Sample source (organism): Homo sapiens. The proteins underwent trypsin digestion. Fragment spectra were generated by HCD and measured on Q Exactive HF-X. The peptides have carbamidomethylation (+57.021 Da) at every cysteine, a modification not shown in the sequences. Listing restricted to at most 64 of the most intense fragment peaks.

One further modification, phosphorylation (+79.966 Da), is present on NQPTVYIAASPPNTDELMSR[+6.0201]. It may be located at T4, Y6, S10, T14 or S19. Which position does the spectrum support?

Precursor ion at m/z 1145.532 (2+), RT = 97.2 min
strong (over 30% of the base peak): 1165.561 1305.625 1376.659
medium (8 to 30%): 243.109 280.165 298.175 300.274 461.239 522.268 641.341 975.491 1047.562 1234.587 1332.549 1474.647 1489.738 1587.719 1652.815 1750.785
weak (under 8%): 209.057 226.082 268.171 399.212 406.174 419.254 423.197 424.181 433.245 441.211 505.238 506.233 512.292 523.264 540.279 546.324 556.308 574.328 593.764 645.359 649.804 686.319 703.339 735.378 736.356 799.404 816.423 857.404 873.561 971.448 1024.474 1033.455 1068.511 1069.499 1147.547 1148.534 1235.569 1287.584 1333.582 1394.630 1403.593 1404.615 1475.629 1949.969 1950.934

The site is S10, that is, NQPTVYIAAS[+79.9663]PPNTDELMSR[+6.0201]. Checked against y11 at 1332.549, y13 at 1474.647 and y14 at 1587.719: S10 fits, no fit for Y6. It is S10, and not T14, that fits y8 at 971.448, y9 at 1068.511 and y10 at 1165.561. There is a fit between y11 at 1332.549, y13 at 1474.647 and y15 at 1750.785 and S10, and none between y11 at 1332.549, y13 at 1474.647 and y15 at 1750.785 and T4.

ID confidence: 0.99
Explained peaks: 226.082 [b2-NH3], 243.109 [b2], 268.171 [y2], 280.165 [int(PTV-H2O)], 298.175 [int(PTV)], 399.212 [y3], 423.197 [b4-H2O], 424.181 [b4-NH3], 441.211 [b4], 461.239 [int(PTVY)], 512.292 [y4], 522.268 [b5-H2O], 540.279 [b5], 574.328 [int(PTVYI)], 641.341 [y5], 645.359 [int(PTVYIA)], 686.319 [b6-NH3], 703.339 [b6], 799.404 [b7-NH3], 816.423 [b7], 857.404 [y7], 971.448 [y8], 975.491 [y18-H3PO4^2], 1024.474 [y18^2], 1068.511 [y9], 1147.547 [y10-H2O], 1148.534 [y10-NH3], 1165.561 [y10], 1234.587 [y11-H3PO4], 1305.625 [y12-H3PO4], 1332.549 [y11], 1376.659 [y13-H3PO4], 1403.593 [y12], 1474.647 [y13], 1489.738 [y14-H3PO4], 1587.719 [y14], 1652.815 [y15-H3PO4], 1750.785 [y15], 1949.969 [y18-H3PO4], 1950.934 [y17]